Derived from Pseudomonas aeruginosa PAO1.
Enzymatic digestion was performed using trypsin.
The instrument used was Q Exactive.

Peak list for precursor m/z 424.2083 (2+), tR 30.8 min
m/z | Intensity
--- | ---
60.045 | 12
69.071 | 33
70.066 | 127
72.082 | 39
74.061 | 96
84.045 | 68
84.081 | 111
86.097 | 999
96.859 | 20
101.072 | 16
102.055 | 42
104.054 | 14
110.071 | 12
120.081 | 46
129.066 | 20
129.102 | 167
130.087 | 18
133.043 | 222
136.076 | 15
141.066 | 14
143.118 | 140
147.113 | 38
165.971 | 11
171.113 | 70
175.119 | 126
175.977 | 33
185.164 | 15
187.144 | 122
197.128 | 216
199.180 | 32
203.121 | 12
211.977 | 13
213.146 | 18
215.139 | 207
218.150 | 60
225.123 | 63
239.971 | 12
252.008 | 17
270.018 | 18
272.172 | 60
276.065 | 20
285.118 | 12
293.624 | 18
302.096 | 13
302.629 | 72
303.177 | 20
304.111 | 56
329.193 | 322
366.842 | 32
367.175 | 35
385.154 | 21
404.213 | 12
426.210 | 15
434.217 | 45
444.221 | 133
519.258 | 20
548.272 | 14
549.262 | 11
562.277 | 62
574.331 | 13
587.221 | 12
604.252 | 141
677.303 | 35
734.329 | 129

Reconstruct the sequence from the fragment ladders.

From precursor m/z 424.2083 and charge 2+, the neutral mass comes to 846.402 Da.

Reading from the C-terminal end, the y series starts at water plus a proton (19.018):
y1 175.119: +156.101 = R
y2 303.177: +128.058 = Q
y3 434.217: +131.040 = M
y4 562.277: +128.060 = Q
y5 677.303: +115.026 = D
y6 734.329: +57.026 = G
Whole peptide (MH+) minus the last y ion: 113.08 = L/I

matched_peptide = IGDQMQR; calculated_mass = 846.402 Da. Caveat: nothing in these steps tells L from I.

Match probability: 99%
Marked peaks: 86.097 [Imm-L/I]; 143.118 [a2]; 734.329 [y6]; 175.119 [y1]; 171.113 [b2]; 84.045 [Imm-Q-NH3]; 562.277 [y4]; 434.217 [y3]; 677.303 [y5]; 303.177 [y2]; 101.072 [Imm-Q]; 104.054 [Imm-M]